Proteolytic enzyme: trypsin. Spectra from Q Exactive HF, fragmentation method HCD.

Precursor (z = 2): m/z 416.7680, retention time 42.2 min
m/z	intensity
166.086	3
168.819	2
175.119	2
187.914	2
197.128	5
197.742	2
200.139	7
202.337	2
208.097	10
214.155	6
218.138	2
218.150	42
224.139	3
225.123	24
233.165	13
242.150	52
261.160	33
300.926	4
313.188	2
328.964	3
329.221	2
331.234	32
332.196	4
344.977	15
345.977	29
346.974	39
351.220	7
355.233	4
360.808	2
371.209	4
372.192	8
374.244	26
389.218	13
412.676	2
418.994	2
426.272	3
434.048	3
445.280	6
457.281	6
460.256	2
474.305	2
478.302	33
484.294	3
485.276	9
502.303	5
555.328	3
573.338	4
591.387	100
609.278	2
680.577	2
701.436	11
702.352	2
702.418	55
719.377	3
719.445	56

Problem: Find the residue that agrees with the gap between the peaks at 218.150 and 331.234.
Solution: It works out to 113.084, which fits leucine or isoleucine (L/I) (residue mass 113.084).

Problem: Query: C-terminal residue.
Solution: It is lysine (K).

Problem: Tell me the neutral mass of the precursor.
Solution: 831.521 Da = 2 × (m/z − 1.00728).

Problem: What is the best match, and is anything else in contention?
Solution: {"IQLFLAK": 0.95}

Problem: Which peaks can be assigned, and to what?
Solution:
200.14: y2-H2O
214.16: a2
218.15: y2
224.14: b2-H2O
225.12: b2-NH3
233.17: int. LF-CO
242.15: b2
261.16: int. LF
331.23: y3
332.20: int. FLA
355.23: b3
374.24: int. LFL
389.22: int. QLF
445.28: int. LFLA
474.31: a4
478.30: y4
484.29: b4-H2O
485.28: b4-NH3
502.30: b4
591.39: y5
702.42: y6-NH3
719.45: y6

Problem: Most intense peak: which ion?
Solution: The ion at m/z 591.387 is y5, corresponding to the last 5 residues (LFLAK), charge 1+.

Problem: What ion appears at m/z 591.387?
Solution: m/z 591.387 corresponds to y5, i.e. the last 5 residues (LFLAK), charge 1+.

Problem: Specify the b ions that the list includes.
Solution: b2, b3 and b4.